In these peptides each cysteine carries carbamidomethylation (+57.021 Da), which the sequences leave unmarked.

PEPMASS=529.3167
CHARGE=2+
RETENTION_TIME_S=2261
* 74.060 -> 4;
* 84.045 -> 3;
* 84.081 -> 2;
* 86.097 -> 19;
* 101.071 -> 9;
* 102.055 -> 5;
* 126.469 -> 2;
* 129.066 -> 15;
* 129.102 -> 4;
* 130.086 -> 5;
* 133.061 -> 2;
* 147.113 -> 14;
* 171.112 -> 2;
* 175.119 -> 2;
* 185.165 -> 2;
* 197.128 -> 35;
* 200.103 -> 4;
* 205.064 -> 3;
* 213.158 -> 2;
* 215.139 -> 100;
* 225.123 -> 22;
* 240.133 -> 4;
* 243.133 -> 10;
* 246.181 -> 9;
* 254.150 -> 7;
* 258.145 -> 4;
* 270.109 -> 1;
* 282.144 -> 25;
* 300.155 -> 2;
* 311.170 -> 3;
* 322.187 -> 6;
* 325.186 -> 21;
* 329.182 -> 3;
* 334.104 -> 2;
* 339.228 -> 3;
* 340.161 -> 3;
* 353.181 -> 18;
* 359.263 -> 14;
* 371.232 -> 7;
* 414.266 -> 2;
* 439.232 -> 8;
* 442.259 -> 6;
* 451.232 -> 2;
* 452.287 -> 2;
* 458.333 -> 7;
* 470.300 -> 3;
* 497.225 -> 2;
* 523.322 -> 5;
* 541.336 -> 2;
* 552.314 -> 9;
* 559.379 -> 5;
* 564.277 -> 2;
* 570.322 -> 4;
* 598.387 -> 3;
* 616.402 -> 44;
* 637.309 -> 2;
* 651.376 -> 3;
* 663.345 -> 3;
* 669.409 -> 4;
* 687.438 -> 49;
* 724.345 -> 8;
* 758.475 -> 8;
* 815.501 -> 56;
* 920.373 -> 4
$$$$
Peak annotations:
147.113 → y1 +K
246.181 → y2 +V
359.263 → y3 +L
458.333 → y4 +V
559.379 → y5 +T
616.402 → y6 +G
687.438 → y7 +A
758.475 → y8 +A
815.501 → y9 +G
243.133 → b2 +EI
300.155 → b3 +G
129.102 → y1-18
130.086 → y1-17
598.387 → y6-18
371.232 → y8-17^2+
225.123 → b2-18
282.144 → b3-18
353.181 → b4-18
102.055 → a1
215.139 → a2
101.071 → internal-GA-28
129.066 → internal-GA
171.112 → internal-IG
185.165 → internal-VL-28
200.103 → internal-GAA
213.158 → internal-VL
240.133 → internal-GTV-18
258.145 → internal-GTV
329.182 → internal-AGTV
74.060 → imm. T
84.045 → imm. E-18
84.081 → imm. K-17
86.097 → imm. L/I
Match: EIGAAGTVLVK
P(correct): 99%
Modifications: none
Elemental formula: C47H84N12O15
Monoisotopic mass: 1056.6179 Da
Precursor error: +0.9 ppm
Backbone bonds with an ion: 9 of 10
From protein: beta-glucosidase (SMACR_03290, A0A8S9A298)
Location: 429-439
Protein's organism: Sordaria macrospora

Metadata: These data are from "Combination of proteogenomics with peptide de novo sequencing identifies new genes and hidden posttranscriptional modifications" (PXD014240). Sample: Sordaria macrospora. Conditions of this sample: strain: R19027 (wild type); genotype: wild type; genome: PRJNA391581; material: mycelium; time: 7 days; medium: BMM liquid medium; method: trypsin digestion, pH 8. Proteolytic enzyme: trypsin.